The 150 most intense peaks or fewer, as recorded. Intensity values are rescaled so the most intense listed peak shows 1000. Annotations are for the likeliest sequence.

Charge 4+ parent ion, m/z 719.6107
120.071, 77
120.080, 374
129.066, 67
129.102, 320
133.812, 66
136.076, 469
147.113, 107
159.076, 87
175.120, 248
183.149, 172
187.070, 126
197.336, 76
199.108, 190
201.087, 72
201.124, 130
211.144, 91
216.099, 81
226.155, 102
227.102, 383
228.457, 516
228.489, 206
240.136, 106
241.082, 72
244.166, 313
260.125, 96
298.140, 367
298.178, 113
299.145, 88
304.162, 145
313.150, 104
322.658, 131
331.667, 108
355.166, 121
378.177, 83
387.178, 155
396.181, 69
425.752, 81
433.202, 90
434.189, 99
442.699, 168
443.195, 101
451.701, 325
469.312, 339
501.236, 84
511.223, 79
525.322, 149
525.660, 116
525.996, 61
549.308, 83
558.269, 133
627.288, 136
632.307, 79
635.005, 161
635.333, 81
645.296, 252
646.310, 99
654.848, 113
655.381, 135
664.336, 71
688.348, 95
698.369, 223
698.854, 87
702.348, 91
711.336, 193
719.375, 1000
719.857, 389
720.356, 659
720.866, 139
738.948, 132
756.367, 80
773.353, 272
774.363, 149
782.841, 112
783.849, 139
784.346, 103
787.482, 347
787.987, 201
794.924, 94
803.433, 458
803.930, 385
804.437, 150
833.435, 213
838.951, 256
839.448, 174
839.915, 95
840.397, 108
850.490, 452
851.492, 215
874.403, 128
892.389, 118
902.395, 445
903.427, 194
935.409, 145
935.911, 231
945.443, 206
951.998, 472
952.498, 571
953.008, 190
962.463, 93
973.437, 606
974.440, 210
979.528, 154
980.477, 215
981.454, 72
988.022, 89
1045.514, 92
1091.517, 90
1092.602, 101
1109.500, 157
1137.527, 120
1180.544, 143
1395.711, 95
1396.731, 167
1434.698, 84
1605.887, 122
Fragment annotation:
  147.11 y_1
  244.17 y_2
  469.31 y_4
  850.49 y_7
  425.75 y_7^2
  979.53 y_8
  1092.60 y_9
  654.85 y_11^2
  1395.71 y_12
  698.37 y_12^2
  1605.89 y_14
  803.43 y_14^2
  838.95 y_15^2
  952.00 y_17^2
  635.01 y_17^3
  501.24 b_4
  558.27 b_5
  645.30 b_6
  773.35 b_7
  387.18 b_7^2
  902.40 b_8
  451.70 b_8^2
  973.44 b_9
  892.39 b_17^2
  129.10 y_1-H2O
  226.16 y_2-H2O
  794.92 y_14-NH3^2
  627.29 b_6-H2O
  378.18 b_7-H2O^2
  442.70 b_8-H2O^2
  443.20 b_8-NH3^2
  874.40 a_8
  945.44 a_9
  183.15 internal PL-CO
  199.11 internal PE-CO
  201.09 internal EA
  201.12 internal LS
  211.14 internal PL
  216.10 internal SQ
  227.10 internal PE
  298.14 internal EAP
  298.18 internal PLS
  120.08 F immonium
  299.15 internal EAP+i
  774.36 b_7+i
  803.93 y_14^2+i
  804.44 y_14^2+2i
  839.45 y_15^2+i
  851.49 y_7+i
  952.50 y_17^2+i
  953.01 y_17^2+2i
  974.44 b_9+i
Best match: TRQDGSQEAPEAPLSSELEPFHPKPK
Assignment confidence: high
Elemental formula: C125H195N35O43; Calculated mass: 2874.4148 Da; Error: -0.4 ppm; Intensity explained: 53%; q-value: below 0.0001; Source protein: Mediator of DNA damage checkpoint protein 1 (MDC1, Q14676)
Probable second peptide in the scan: TGTAEM(+15.99)SSILEER (2+), giving b_2 159.08, y_1 175.12, b_3 260.13, y_2 304.16, y_3 433.20, y_7 833.44, y_10 1180.54

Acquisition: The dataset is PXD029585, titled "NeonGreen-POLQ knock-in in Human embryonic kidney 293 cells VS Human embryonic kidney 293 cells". The sample comes from Homo sapiens. Experimental condition: strain: HEK-293T; material: nuclear extract; extract: mNeonGreen-Trap immunoprecipitation. Digestion of the proteins employed trypsin. Fragmentation by HCD; spectra measured on Orbitrap Exploris 480.